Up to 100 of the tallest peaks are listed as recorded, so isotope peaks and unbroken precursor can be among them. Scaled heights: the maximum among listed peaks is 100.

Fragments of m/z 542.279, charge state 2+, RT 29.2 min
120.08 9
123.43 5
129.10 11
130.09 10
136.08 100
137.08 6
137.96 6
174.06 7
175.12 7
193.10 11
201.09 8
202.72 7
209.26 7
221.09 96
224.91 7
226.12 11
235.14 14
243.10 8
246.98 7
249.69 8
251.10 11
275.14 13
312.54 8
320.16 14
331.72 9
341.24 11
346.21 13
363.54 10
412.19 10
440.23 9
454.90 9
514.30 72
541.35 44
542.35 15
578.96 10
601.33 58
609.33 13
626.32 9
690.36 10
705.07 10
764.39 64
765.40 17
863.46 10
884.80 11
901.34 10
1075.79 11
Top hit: YGVYSPAGAAK
Assignment confidence: almost certain, 99%
PTMs: none | Monoisotopic mass: 1082.5397 Da | Share of listed intensity explained: 61% | Bond coverage: 5 of 10 | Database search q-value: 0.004 | Protein match: Tyr recombinase domain-containing protein (THSYN_12765, A0A2K8U840) | Protein positions: 653-663 | Protein's organism: Candidatus Thiodictyon | Precursor neutral mass: 1082.543 Da | Order taken from the database: Y1-G2, P6-A7, G8-K11
Annotated peaks: y4 at 346.21, y6 at 514.30, y7 at 601.33, y8 at 764.39, y9 at 863.46, b2 at 221.09, b3 at 320.16, y1-H2O at 129.10, y1-NH3 at 130.09, a2 at 193.10, PAG internal at 226.12, YS internal at 251.10, imm Y at 136.08, imm Y isotope at 137.08, y8 isotope at 765.40

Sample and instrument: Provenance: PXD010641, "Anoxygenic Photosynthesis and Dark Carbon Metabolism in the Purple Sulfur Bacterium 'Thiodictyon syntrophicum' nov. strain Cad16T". This one is from Candidatus Thiodictyon syntrophicum str. Cad16. Sample conditions: strain: Cad16T; genome: GCA_002813775.1; material: cells from in situ dialysis bag culture; medium: autotrophic Pfennig's medium II; setting: Lake Cadagno chemocline, in situ. Proteins were cut into peptides with trypsin. Which instrument and fragmentation? Q Exactive and HCD.